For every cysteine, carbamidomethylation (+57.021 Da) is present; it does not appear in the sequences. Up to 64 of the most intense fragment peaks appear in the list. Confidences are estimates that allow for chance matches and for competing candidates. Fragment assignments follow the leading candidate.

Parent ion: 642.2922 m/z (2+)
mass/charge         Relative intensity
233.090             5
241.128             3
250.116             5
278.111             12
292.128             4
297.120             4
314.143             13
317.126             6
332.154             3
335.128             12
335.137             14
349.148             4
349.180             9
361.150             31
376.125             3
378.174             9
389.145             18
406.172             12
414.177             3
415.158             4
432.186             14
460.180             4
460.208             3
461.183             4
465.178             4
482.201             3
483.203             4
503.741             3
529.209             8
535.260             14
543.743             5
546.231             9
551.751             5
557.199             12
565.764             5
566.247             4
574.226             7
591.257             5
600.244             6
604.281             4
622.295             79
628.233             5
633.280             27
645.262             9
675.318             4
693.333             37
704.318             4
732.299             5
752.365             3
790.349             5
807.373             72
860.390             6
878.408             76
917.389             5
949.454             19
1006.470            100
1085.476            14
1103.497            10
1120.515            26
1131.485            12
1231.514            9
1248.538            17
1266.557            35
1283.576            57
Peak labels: {"1006.47": "y10", "622.30": "y5", "878.41": "y8", "807.37": "y7", "1283.58": "p", "693.33": "y6", "361.15": "int SWS", "633.28": "p-H2O++", "1120.52": "y11", "949.45": "y9", "389.15": "b4-NH3", "432.19": "int ASWS", "335.14": "b3", "535.26": "y4", "314.14": "int NGAA", "278.11": "b2", "406.17": "b4", "1103.50": "y11-NH3", "349.18": "y3", "645.26": "b7-NH3", "378.17": "a4", "574.23": "b6-NH3", "317.13": "b3-H2O", "860.39": "y8-H2O", "790.35": "y7-NH3", "732.30": "b8-NH3", "551.75": "y11-H2O++", "917.39": "b9-H2O", "591.26": "b6", "250.12": "a2", "604.28": "y5-H2O", "675.32": "y6-H2O", "460.18": "b5-NH3", "332.15": "y3-NH3", "503.74": "y10++"}
Peptide: YNGAANASWSSR
Conf.: 0.99
Calculated monoisotopic mass: 1282.5691 Da
Precursor mass error: +0.6 ppm
Intensity explained: 78%
Bond coverage: 9 of 11
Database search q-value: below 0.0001
Observed mass: 1282.570 Da

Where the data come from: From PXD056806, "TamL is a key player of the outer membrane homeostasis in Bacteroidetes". Source species: Flavobacterium johnsoniae. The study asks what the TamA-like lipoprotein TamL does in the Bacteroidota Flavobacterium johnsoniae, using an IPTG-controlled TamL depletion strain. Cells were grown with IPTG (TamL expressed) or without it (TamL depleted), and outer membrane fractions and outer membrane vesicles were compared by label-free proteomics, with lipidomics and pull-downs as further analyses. Sample conditions: medium: CYE medium. The protease here was trypsin. The mass spectrometer was timsTOF Pro.